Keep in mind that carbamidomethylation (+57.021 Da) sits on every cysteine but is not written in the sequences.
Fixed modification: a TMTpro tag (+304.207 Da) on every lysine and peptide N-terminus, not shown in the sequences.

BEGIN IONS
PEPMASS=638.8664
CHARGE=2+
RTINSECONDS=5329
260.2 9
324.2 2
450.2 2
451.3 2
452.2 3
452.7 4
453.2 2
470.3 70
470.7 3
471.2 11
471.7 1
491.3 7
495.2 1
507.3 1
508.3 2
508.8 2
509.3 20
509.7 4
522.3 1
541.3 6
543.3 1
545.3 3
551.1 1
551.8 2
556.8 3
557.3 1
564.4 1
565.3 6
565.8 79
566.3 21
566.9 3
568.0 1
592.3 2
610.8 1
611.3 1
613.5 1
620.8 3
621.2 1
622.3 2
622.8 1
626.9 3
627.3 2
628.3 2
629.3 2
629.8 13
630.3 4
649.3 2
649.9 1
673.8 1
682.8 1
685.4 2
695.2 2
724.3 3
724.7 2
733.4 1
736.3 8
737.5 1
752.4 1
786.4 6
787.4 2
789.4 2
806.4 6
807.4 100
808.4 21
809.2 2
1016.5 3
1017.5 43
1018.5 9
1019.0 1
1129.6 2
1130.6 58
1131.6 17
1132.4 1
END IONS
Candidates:
  WTGSAPILQ [almost certain, 99%]
Formula: C53[13C]7H94N12[15N]2O16 | Share of listed intensity explained: 63% | Backbone bonds with an ion: 7 of 8 | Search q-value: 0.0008 | Order not shown by the fragments: P6-I7
Interpreted peaks:
y2	260.2
y4	470.3
y5	541.3
y6	628.3
y7	685.4
y8	786.4
b1	491.3
b2	592.3
b4	736.3
b5	807.4
b7	1017.5
b8	1130.6
y4-18	452.2
b5-18	789.4
prec-18(2+)	629.8
b4 13C	737.5
y8 13C	787.4
b5 13C	808.4
b7 13C	1018.5
b8 13C	1131.6

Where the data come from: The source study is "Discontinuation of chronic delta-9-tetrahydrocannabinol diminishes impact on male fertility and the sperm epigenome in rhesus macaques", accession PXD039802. Derived from Macaca mulatta. Conditions of this sample: run type: fraction series; material: seminal fluid; mixed conditions: pre-THC, moderate THC, heavy THC and post-discontinuation samples plus pooled reference. Peptides were produced with trypsin as the protease. MS used: Orbitrap Fusion. Fragment m/z values are accurate only to about 0.5.